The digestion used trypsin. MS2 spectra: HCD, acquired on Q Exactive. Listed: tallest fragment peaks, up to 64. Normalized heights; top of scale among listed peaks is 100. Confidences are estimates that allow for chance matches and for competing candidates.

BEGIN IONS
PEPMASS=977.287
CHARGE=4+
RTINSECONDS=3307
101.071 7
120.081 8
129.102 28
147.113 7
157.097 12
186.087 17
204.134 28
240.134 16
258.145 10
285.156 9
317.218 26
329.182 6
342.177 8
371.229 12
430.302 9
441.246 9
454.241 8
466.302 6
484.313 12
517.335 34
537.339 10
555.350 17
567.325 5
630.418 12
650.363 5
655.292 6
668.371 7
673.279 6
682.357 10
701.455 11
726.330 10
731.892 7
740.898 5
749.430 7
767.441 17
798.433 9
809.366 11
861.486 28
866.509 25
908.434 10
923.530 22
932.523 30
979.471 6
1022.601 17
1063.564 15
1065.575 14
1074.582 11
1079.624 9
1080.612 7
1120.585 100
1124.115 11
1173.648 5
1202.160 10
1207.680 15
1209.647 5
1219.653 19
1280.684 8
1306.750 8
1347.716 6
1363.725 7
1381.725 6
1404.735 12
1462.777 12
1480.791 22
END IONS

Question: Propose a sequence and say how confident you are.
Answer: EKLIAPVAEEEATVPNNKITVVGVGQVGMAC(+57.02)AISILGK
How sure: 99%

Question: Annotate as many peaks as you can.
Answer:
101.07 → imm(Q)
129.10 → y1-H2O
147.11 → y1
157.10 → internal-VG
186.09 → internal-GQ
204.13 → y2
240.13 → b2-H2O
258.15 → b2
285.16 → internal-VGQ
317.22 → y3
342.18 → internal-GVGQ
371.23 → b3
430.30 → y4
454.24 → internal-PNNK
466.30 → b4-H2O
484.31 → b4
517.34 → y5
537.34 → b5-H2O
555.35 → b5
567.33 → internal-PNNKI
630.42 → y6
655.29 → internal-PVAEEE
668.37 → internal-PNNKIT
682.36 → b13-H2O++
701.46 → y7
731.89 → b14-H2O++
740.90 → b14++
861.49 → y8
932.52 → y9
1063.56 → y10
1065.58 → b20-H2O++
1074.58 → b20++
1120.59 → y11
1124.12 → b21++
1173.65 → b22++
1202.16 → b23++
1209.65 → b11
1219.65 → y12
1280.68 → b12
1347.72 → y13
1381.73 → b13
1404.74 → y14
1462.78 → b14-H2O
1480.79 → b14

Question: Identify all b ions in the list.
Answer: b2, b3, b4, b5, b11, b12, b13, b14, b20, b21, b22 and b23.